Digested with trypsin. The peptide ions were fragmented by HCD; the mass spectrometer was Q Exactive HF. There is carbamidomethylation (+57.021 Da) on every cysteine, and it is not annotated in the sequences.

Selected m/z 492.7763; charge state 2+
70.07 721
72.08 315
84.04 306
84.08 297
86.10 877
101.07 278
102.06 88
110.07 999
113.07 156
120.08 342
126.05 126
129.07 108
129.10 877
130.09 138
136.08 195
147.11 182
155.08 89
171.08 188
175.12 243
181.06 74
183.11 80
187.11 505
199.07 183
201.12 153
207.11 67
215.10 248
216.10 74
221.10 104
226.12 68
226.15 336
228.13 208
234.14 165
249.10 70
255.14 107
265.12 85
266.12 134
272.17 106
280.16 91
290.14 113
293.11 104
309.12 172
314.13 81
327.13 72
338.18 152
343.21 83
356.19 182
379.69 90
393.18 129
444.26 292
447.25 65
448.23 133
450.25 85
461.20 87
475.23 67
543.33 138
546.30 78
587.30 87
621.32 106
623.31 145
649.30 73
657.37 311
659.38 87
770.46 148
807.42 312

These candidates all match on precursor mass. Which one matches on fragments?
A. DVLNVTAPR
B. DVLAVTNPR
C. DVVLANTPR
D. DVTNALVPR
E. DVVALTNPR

A, sequence DVLNVTAPR. A count of matched b and y ions gives 7 for A, 5 for B, 4 for C, 4 for D and 4 for E.

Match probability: 99%
What each peak is: 175.12: y1, 272.17: y2, 343.21: y3, 444.26: y4, 543.33: y5, 657.37: y6, 215.10: b2, 255.14: y2-NH3, 187.11: a2, 70.07: imm. P, 72.08: imm. V, 86.10: imm. L/I